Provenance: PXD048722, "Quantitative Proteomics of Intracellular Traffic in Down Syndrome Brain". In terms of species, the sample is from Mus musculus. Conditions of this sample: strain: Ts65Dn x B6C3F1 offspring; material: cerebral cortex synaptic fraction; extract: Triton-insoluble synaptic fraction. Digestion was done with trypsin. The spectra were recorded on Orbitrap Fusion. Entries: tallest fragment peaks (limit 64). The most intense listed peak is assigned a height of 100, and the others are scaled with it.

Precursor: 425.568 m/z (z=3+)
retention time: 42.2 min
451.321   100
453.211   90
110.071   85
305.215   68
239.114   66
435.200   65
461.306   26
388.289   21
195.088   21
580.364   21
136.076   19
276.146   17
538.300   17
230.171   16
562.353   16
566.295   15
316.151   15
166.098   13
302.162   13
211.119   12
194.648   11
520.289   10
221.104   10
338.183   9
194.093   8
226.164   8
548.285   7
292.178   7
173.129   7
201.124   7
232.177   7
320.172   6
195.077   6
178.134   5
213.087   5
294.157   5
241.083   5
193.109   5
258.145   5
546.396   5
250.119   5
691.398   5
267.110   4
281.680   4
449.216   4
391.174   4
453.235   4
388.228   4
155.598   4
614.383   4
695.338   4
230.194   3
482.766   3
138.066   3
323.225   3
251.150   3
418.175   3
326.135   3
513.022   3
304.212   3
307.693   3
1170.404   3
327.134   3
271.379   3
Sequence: HTVDIEEK(+304.21), probability 99%
Chemical formula: C49[13C]7H92N12[15N]2O19 | Backbone bonds with an ion: 6 of 7 | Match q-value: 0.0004 | Neutral mass: 1273.682 Da | Order not shown by the fragments: H1-T2
What each peak is:
m/z 110.071: imm(H)
m/z 173.129: int(TV-CO)
m/z 201.124: int(TV)
m/z 211.119: a2
m/z 221.104: b2-H2O
m/z 226.164: y1^2
m/z 239.114: b2
m/z 281.680: y2-H2O^2
m/z 305.215: intact tag
m/z 316.151: int(TVD)
m/z 320.172: b3-H2O
m/z 338.183: b3
m/z 435.200: b4-H2O
m/z 451.321: y1
m/z 453.211: b4
m/z 538.300: a5
m/z 548.285: b5-H2O
m/z 562.353: y2-H2O
m/z 566.295: b5
m/z 580.364: y2
m/z 691.398: y3-H2O
m/z 695.338: b6